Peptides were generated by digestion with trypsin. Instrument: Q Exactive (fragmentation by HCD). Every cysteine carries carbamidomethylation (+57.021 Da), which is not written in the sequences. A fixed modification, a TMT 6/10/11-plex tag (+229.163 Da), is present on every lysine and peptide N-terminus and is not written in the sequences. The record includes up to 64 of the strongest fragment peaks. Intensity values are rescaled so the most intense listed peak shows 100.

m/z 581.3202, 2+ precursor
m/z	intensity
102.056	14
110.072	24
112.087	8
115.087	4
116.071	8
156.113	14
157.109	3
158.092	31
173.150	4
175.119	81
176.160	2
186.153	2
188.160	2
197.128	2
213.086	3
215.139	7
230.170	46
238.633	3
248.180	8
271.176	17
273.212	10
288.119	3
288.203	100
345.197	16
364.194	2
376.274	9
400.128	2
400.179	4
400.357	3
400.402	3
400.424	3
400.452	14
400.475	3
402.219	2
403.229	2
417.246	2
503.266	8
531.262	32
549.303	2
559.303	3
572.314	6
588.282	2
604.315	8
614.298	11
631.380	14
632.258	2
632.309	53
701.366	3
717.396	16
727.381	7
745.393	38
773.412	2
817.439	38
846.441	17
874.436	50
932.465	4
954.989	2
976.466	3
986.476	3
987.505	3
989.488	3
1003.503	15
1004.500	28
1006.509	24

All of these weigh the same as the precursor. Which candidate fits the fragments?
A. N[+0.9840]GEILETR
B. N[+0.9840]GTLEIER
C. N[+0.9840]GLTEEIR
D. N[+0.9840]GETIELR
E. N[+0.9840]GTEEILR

Answer: D

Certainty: almost certain, 99%
Fragment assignments: 102.056 is imm(E) | 112.087 is imm(R-NH3) | 157.109 is y(1)-H2O | 158.092 is y(1)-NH3 | 175.119 is y(1) | 197.128 is int(TI-H2O) | 215.139 is int(TI) | 230.170 is intact tag | 271.176 is y(2)-NH3 | 288.119 is int(GET) | 288.203 is y(2) | 345.197 is b(1) | 402.219 is b(2) | 417.246 is y(3) | 503.266 is a(3) | 531.262 is b(3) | 572.314 is parent-H2O²⁺ | 604.315 is a(4) | 614.298 is b(4)-H2O | 631.380 is y(5) | 632.309 is b(4) | 717.396 is a(5) | 727.381 is b(5)-H2O | 745.393 is b(5) | 817.439 is y(7) | 846.441 is a(6) | 874.436 is b(6)